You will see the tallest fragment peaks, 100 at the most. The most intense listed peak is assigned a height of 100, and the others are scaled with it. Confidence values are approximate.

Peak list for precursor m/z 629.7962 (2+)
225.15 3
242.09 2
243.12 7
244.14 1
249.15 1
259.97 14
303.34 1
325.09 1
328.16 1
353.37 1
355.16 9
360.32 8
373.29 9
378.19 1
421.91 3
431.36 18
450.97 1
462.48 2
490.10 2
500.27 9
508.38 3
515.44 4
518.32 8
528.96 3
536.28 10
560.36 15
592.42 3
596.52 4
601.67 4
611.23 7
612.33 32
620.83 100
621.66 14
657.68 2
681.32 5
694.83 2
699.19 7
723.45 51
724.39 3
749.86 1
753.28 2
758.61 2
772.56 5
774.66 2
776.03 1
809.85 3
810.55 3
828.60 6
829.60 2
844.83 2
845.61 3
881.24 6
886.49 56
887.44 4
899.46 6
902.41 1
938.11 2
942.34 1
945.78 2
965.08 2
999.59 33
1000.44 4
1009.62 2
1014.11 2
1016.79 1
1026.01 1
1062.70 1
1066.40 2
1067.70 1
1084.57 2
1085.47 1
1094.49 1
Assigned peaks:
m/z 360.32: y3
m/z 431.36: y4
m/z 560.36: y5
m/z 723.45: y6
m/z 886.49: y7
m/z 999.59: y8
m/z 500.27: y8++
m/z 373.29: b3
m/z 536.28: b4
m/z 899.46: b7
m/z 1084.57: b9
m/z 243.12: b2-NH3
m/z 355.16: b3-H2O
m/z 518.32: b4-H2O
m/z 681.32: b5-H2O
m/z 810.55: b6-H2O
m/z 508.38: a4
m/z 620.83: precursor-H2O++
m/z 724.39: y6 iso1
m/z 887.44: y7 iso1
m/z 1000.44: y8 iso1
m/z 1085.47: b9 iso1
Best hit: GW[+15.9949]LYYEAGQR
Confidence: probable
Mods: oxidation on W2
Precursor error: +0.0 ppm
Cleavages seen: 7 of 9
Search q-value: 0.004
Order taken from the database: G1-W2, G8-Q9

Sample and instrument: The sample comes from Homo sapiens. Experimental condition: strain: MCF-7; material: cells; extract: immunoprecipitate, in-gel trypsin digest. Enzyme used for proteolysis: trypsin. Expect fragment mass errors of up to 0.5 m/z.